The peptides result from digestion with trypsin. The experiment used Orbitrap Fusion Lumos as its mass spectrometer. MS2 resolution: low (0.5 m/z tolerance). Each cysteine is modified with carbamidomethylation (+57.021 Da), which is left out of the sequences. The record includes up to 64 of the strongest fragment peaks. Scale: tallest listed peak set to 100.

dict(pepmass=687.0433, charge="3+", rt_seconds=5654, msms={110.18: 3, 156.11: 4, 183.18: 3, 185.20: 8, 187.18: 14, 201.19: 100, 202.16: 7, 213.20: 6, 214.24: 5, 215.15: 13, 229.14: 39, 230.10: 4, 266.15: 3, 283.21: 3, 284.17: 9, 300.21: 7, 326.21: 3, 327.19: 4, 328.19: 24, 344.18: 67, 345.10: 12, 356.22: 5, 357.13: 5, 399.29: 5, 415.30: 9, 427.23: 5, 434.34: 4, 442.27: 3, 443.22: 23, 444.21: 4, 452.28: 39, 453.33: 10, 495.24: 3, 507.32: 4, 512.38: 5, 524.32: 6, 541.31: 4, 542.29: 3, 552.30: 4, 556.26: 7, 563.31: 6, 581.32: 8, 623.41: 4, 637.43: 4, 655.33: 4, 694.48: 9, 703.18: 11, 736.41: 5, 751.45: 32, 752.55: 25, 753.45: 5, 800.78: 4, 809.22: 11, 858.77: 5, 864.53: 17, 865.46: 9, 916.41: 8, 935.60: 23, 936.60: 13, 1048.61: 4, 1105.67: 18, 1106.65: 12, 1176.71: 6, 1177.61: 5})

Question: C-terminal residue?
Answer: Lysine, written K.

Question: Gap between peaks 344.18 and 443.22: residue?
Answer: The spacing of 99.04 matches valine (V), whose residue mass is 99.07.

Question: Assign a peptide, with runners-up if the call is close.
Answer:
  DIDVLVNNAGLALGLEPAHK (confident)

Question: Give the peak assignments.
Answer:
ion	m/z
immonium H	110.18
a2	201.19
b2	229.14
y2-18	266.15
y2	284.17
b3-18	326.21
b6^2+	328.19
b3	344.18
a4	415.30
y4-18	434.34
b4	443.22
b4 iso1	444.21
y4	452.28
y4 iso1	453.33
b5	556.26
y5	581.32
b6	655.33
y6	694.48
y14^2+	703.18
y7	751.45
y16^2+	809.22
y17^2+	858.77
y8	864.53
y9	935.60
y9 iso1	936.60
y10	1048.61
y11	1105.67
y12	1176.71

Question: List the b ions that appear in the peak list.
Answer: b2, b3, b4, b5 and b6.

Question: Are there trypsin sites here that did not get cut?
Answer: The peptide contains none.

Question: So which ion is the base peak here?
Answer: m/z 201.19: a2, the first 2 residues (DI), charge 1+, minus CO.

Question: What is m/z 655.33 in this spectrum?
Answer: At m/z 655.33: b6, corresponding to the first 6 residues (DIDVLV), charge 1+.